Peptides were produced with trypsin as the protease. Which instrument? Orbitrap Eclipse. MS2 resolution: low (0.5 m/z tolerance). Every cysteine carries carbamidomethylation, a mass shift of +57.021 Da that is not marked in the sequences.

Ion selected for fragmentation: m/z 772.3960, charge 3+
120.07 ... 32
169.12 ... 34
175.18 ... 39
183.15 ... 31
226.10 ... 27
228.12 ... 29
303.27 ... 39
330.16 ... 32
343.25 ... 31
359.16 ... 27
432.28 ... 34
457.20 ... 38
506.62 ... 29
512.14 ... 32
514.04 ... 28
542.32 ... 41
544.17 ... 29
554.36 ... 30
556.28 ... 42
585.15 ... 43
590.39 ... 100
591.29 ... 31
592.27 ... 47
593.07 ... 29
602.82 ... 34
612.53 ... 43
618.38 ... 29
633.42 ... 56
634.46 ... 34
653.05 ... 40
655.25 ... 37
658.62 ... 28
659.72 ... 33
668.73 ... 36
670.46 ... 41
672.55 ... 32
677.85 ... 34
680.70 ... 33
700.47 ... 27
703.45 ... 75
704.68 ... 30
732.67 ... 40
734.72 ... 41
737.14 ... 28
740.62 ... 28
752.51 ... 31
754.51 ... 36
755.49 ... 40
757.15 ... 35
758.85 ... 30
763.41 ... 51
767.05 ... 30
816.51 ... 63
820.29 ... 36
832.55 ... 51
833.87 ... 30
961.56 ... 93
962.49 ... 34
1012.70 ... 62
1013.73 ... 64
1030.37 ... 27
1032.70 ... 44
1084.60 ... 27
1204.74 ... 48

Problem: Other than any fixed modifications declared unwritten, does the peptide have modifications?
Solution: Yes, it carries oxidation on M5.

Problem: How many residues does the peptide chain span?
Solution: Peptide length = 21 residues.

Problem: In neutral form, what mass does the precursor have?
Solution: Computed: 2314.166 Da. Method: (m/z − 1.00728) × 3.

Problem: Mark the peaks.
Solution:
120.07 → Imm-F
175.18 → y1
303.27 → y2
432.28 → y3
556.28 → b10 2+
590.39 → y5
591.29 → y5 isotope
592.27 → b11 2+
602.82 → y11 2+
618.38 → a5
677.85 → b13 2+
703.45 → y6 or b6
816.51 → b7
832.55 → y7
961.56 → y8
962.49 → y8 isotope
1012.70 → b9
1032.70 → y9
1204.74 → y11

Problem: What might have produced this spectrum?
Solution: {"TLHFM[Oxidation]GLPVVATAEELSAEQR": 0.99}